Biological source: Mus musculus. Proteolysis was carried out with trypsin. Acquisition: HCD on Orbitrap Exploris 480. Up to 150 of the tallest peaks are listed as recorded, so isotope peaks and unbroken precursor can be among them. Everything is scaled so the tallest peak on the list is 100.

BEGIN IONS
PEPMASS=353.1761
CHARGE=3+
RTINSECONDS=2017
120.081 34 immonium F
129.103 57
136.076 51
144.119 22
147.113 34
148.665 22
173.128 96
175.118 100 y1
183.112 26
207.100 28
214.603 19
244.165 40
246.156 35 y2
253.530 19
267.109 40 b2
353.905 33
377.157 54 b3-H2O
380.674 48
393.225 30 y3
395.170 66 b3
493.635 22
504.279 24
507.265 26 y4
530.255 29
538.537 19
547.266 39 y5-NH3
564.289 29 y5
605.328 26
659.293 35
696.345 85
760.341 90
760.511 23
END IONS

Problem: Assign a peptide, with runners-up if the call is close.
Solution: HEQVGNFAR (confidence 0.99)

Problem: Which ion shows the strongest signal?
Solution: You are looking at y1 at m/z 175.118, which corresponds to the last residue (R), charge 1+.

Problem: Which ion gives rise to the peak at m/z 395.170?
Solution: m/z 395.170 is labelled b3, which refers to the first 3 residues (HEQ), charge 1+.

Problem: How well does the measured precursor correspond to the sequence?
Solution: Theory gives m/z 353.1773; the error is then -3.4 ppm.

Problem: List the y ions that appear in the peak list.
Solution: y1, y2, y3, y4 and y5.